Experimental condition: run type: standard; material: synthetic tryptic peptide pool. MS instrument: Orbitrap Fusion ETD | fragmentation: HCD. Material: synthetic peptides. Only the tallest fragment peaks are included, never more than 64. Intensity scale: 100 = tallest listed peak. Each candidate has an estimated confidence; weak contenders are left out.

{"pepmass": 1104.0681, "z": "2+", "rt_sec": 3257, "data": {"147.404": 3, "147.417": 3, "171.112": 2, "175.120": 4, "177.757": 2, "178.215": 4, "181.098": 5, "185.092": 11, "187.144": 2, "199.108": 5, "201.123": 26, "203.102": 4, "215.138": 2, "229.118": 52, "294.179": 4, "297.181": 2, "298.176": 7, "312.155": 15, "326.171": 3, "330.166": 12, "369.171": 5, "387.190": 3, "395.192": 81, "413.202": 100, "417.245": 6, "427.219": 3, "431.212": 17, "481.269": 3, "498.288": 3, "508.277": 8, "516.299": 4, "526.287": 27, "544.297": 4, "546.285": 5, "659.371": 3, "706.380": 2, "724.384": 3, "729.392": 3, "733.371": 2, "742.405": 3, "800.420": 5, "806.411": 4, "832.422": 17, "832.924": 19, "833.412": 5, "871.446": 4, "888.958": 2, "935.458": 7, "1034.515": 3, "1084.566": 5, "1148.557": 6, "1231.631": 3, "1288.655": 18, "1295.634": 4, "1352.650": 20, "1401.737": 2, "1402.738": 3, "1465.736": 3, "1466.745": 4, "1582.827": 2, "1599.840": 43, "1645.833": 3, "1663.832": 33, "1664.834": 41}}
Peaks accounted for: internal IG = 171.112; y1 = 175.120; internal PT-H2O = 181.098; internal TT-H2O = 185.092; internal IT-CO = 187.144; internal PT = 199.108; a2 = 201.123; internal TT = 203.102; internal IT = 215.138; b2 = 229.118; b3-H2O = 312.155; b3 = 330.166; b4-H2O = 413.202; y3 = 417.245; b4 = 431.212; a5 = 516.299; b5-H2O = 526.287; b5 = 544.297; y4 = 546.285; y5 = 659.371; b7-H2O = 724.384; y12 2+ = 733.371; b7 = 742.405; y14-CH4SO 2+ = 800.420; y6 = 806.411; y14 2+ = 832.422; y14 2+ isotope = 832.924; y14 2+ 2nd isotope = 833.412; y7-CH4SO = 871.446; y15 2+ = 888.958; y7 = 935.458; y8 = 1034.515; y9-CH4SO = 1084.566; y9 = 1148.557; y10-CH4SO = 1231.631; y11-CH4SO = 1288.655; y10 = 1295.634; y11 = 1352.650; b13 = 1401.737; b13 isotope = 1402.738; y12 = 1465.736; y12 isotope = 1466.745; y14-CH4SO = 1599.840; y14-H2O = 1645.833; y14 = 1663.832; y14 isotope = 1664.834
Rank 1: DITTIPTIGFNVEM[Oxidation]IELER 99%
Modified residues: oxidation on M14; Calculated mass: 2206.1191 Da; Precursor mass error: +1.1 ppm; Intensity explained: 80%; Neutral mass: 2206.122 Da